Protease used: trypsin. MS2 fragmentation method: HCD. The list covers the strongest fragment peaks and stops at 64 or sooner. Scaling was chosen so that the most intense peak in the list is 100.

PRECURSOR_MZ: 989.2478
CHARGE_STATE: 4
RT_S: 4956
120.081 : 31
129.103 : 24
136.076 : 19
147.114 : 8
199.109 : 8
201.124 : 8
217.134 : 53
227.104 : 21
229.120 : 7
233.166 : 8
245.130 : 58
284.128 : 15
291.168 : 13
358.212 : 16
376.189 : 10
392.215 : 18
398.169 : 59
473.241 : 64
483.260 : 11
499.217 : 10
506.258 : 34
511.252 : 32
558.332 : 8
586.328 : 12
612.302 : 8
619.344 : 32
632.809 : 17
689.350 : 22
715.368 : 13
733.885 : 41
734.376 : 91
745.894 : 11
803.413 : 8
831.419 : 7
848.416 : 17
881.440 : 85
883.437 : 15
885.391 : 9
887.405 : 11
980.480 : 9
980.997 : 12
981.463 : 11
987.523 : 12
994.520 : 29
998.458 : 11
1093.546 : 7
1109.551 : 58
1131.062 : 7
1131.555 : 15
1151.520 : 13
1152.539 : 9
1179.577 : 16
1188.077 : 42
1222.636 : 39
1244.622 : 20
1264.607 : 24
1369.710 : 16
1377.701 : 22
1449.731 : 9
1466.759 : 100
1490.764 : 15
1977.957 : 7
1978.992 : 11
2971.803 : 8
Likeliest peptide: VKKEDDGDTYLLLNGSGATPEGNIPFLDLFDINTGSK
ID confidence: 0.50
Other candidates: VKKEDDGDTYILLNGSGATPEGNIPFLDLFDINTGSK (0.50)
Fragment matches, assuming the first:
y(13): 1466.76
y(7): 734.38
y(8): 881.44
int(PFLD): 473.24
int(PEGN): 398.17
int(PF): 245.13
y(10): 1109.55
int(PF-CO): 217.13
b(23)^2: 1188.08
y(13)^2: 733.89
y(11): 1222.64
y(5): 506.26
int(PEGNI): 511.25
y(6): 619.34
immonium F: 120.08
y(9): 994.52
b(11): 1264.61
y(1)-H2O: 129.10
b(12): 1377.70
b(12)^2: 689.35
int(PE): 227.10
b(24)^2: 1244.62
immonium Y: 136.08
y(4): 392.22
b(11)^2: 632.81
int(IPF): 358.21
b(23)-NH3^2: 1179.58
y(12): 1369.71
int(PEG): 284.13
b(22)^2 iso1: 1131.56
b(13): 1490.76
b(6): 715.37
b(10): 1151.52
y(3): 291.17
int(PFLDL): 586.33
b(19)-NH3^2: 981.00
b(8): 887.41
b(13)^2: 745.89
int(FLD): 376.19
b(19)-H2O^2: 980.48
y(13)-NH3: 1449.73
y(1): 147.11
int(TP): 199.11
int(LD-CO): 201.12
b(15)^2: 831.42
b(21)-H2O^2: 1093.55
b(19): 1977.96
int(LD): 229.12
b(22)^2: 1131.06